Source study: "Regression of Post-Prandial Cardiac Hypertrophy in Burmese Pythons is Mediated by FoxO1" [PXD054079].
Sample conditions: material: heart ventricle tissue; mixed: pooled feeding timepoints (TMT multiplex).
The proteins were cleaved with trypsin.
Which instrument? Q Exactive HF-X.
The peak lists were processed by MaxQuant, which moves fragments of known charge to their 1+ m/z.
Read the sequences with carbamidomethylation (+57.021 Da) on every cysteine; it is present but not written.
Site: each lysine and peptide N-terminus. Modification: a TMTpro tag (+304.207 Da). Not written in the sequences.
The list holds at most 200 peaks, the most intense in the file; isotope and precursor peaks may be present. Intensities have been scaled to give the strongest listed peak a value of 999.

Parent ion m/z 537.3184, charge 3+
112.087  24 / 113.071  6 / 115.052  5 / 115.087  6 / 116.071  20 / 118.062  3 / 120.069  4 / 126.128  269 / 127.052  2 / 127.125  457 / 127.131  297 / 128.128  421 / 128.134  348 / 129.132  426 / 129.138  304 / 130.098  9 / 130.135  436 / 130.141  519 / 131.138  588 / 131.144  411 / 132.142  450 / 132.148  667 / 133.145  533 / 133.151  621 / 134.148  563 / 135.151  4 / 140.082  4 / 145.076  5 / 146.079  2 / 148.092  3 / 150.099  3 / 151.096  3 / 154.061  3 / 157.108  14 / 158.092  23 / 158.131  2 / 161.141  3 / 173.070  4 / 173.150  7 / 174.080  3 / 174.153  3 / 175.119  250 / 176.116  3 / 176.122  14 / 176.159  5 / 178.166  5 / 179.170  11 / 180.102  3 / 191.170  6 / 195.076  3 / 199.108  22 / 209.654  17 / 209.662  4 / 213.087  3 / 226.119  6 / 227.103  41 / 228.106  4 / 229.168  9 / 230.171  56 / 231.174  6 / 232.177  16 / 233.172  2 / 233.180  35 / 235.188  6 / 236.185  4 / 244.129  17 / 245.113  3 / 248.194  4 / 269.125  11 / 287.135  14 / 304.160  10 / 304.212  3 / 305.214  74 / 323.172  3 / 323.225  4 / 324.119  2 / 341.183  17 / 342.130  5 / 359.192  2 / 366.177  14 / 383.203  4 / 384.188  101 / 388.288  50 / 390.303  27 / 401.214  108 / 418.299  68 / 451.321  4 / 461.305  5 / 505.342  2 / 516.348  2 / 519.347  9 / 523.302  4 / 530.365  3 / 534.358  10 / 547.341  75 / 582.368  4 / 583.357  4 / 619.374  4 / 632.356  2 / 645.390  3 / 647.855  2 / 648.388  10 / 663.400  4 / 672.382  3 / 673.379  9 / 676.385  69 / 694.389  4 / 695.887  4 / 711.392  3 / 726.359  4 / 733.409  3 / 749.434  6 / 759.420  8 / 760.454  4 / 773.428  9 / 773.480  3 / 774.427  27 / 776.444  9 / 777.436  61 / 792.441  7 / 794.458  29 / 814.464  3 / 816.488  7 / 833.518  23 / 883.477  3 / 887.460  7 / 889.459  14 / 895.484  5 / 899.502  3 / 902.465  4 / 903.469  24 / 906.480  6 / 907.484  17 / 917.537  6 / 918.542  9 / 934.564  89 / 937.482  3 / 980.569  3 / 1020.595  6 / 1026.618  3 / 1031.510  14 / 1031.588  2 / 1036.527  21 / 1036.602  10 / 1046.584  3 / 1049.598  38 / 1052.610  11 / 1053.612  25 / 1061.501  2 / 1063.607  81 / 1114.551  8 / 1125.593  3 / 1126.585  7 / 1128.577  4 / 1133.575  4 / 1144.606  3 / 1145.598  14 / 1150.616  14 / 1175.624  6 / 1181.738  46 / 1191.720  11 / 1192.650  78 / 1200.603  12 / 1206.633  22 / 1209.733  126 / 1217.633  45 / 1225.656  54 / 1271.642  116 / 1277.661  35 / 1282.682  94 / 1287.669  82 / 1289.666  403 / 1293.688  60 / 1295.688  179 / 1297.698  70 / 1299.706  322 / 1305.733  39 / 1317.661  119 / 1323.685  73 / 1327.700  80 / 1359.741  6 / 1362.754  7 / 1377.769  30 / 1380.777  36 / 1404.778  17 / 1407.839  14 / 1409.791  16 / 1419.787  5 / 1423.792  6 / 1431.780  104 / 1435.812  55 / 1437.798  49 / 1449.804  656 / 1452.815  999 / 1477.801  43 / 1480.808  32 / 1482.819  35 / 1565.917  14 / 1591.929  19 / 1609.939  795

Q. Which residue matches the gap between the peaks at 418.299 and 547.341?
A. The match is glutamate (E): gap 129.042, residue mass 129.043.

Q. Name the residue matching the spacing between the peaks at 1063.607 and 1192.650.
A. Measured gap 129.043 versus residue mass 129.043: a match to glutamate (E).

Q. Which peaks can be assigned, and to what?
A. 175.119 y1; 304.160 y2; 401.214 y3; 833.518 y4; 934.564 y5; 1063.607 y6; 1192.650 y7; 418.299 b1; 547.341 b2; 676.385 b3; 777.436 b4; 1209.733 b5; 157.108 y1-H2O; 158.092 y1-NH3; 287.135 y2-NH3; 383.203 y3-H2O; 384.188 y3-NH3; 816.488 y4-NH3; 917.537 y5-NH3; 1046.584 y6-NH3; 523.302 y6-H2O²⁺; 1175.624 y7-NH3; 759.420 b4-H2O; 1191.720 b5-H2O; 645.390 b6-NH3²⁺; 390.303 a1; 519.347 a2; 648.388 a3; 749.434 a4; 1181.738 a5; 1609.939 precursor; 112.087 imm R-NH3; 305.214 intact tag; 126.128 tag reporter; 127.125 tag reporter; 127.131 tag reporter; 128.128 tag reporter; 128.134 tag reporter; 129.132 tag reporter; 129.138 tag reporter; 130.135 tag reporter; 130.141 tag reporter; 131.138 tag reporter; 131.144 tag reporter; 132.142 tag reporter; 132.148 tag reporter; 133.145 tag reporter; 133.151 tag reporter; 134.148 tag reporter; 135.151 tag reporter; 176.122 y1 M+1

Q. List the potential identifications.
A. {"LEETKPER": "99%"}

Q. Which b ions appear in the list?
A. b1, b2, b3, b4 and b5.

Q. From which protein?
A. Translationally-controlled tumor protein homolog (TPT1, A0A9F2R4W8), residues 91 to 98.